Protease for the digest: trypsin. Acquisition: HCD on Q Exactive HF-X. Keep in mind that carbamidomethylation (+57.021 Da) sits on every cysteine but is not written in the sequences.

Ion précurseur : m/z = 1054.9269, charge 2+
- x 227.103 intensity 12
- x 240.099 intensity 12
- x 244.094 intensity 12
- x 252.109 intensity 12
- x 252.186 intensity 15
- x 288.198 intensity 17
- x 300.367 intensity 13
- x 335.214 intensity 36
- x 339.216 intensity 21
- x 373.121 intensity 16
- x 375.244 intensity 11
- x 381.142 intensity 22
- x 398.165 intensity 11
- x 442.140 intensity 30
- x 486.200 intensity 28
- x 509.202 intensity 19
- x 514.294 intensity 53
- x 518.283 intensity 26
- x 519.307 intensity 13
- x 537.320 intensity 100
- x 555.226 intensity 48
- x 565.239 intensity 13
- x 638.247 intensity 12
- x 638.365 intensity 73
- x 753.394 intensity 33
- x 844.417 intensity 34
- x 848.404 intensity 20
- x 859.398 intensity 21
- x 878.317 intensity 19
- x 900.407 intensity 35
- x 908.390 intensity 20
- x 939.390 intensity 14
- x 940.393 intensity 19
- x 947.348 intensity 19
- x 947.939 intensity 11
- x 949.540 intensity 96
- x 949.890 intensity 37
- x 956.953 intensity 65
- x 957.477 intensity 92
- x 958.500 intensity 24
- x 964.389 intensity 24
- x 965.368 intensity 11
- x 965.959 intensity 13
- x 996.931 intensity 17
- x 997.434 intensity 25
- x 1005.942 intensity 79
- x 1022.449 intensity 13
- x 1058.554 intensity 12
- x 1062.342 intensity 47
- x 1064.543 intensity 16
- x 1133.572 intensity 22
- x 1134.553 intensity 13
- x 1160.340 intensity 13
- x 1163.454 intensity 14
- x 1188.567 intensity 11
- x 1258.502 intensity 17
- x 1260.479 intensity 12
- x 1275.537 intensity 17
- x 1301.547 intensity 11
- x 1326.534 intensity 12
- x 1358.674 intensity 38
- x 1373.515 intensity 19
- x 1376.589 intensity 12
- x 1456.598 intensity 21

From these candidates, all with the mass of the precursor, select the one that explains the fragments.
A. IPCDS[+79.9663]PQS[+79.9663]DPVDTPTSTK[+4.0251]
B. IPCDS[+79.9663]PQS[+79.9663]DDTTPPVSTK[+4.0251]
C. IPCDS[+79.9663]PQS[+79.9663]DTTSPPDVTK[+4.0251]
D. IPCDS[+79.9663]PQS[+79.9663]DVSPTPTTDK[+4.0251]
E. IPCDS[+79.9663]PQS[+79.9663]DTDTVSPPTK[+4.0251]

Select A (IPCDS[+79.9663]PQS[+79.9663]DPVDTPTSTK[+4.0251]). For the b and y ions, the match counts are 9 for A, 6 for B, 5 for C, 4 for D and 5 for E.

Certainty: 99%
Peak identities: 252.186: y2 | 339.216: y3 | 373.121: internal PCD | 486.200: b4 | 519.307: y5-H2O | 537.320: y5 | 555.226: b5-H3PO4 | 638.365: y6 | 753.394: y7 | 878.317: b7 | 1005.942: p-H3PO4++ | 1064.543: y10 | 1133.572: y11-H3PO4 | 1160.340: b9 | 1358.674: y13-H3PO4 | 1373.515: b12-H3PO4